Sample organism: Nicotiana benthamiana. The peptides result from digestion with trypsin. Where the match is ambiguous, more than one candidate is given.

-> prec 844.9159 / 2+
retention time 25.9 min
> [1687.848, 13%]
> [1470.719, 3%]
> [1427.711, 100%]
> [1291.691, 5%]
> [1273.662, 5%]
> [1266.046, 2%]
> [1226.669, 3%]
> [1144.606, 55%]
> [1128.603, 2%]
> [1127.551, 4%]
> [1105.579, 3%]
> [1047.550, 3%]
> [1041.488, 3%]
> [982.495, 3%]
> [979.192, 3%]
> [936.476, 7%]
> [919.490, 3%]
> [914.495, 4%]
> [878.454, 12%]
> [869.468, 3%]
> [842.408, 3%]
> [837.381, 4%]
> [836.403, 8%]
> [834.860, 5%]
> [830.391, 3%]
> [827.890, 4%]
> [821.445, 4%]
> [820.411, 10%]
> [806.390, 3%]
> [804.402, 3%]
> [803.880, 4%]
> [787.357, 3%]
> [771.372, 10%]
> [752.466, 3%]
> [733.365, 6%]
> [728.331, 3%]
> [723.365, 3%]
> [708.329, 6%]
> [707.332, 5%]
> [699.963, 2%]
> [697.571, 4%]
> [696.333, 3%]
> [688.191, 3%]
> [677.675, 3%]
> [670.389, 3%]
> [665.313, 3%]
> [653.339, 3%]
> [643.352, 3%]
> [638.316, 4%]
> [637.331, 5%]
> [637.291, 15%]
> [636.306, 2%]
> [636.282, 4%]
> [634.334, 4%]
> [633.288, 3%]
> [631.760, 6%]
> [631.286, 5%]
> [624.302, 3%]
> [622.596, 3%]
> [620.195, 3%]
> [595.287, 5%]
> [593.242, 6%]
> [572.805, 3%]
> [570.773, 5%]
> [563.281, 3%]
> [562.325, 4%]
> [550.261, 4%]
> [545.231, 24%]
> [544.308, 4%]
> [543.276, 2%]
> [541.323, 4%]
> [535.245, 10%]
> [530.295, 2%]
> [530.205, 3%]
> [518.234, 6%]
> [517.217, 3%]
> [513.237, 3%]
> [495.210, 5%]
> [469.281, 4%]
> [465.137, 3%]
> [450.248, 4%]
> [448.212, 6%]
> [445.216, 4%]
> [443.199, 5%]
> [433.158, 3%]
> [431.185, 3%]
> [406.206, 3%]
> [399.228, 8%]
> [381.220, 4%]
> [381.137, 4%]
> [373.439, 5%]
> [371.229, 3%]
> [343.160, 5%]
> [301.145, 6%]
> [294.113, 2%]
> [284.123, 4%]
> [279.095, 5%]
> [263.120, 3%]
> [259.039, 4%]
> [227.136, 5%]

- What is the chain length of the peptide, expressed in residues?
  Its length is 16 residues.

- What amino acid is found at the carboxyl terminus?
  R, that is, arginine.

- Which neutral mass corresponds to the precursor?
  Mass (neutral) 1687.817 Da, computed as (m/z − 1.00728) × 2.

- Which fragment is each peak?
  284.12 int PGE, 431.19 y4-NH3, 448.21 y4, 535.25 y5, 545.23 b5, 572.81 y11^2, 636.31 y6, 637.33 y12^2, 707.33 y7, 771.37 y15^2, 820.41 y8, 836.40 p-NH3^2, 982.50 b9, 1047.55 y10, 1127.55 y11-NH3, 1144.61 y11, 1273.66 y12, 1427.71 y14

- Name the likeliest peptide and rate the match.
  FNPGEPNLLATSASDR (0.99)

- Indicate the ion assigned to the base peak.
  The identity of the m/z 1427.711 peak is y14: the last 14 residues (PGEPNLLATSASDR), charge 1+.

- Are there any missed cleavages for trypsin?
  None present.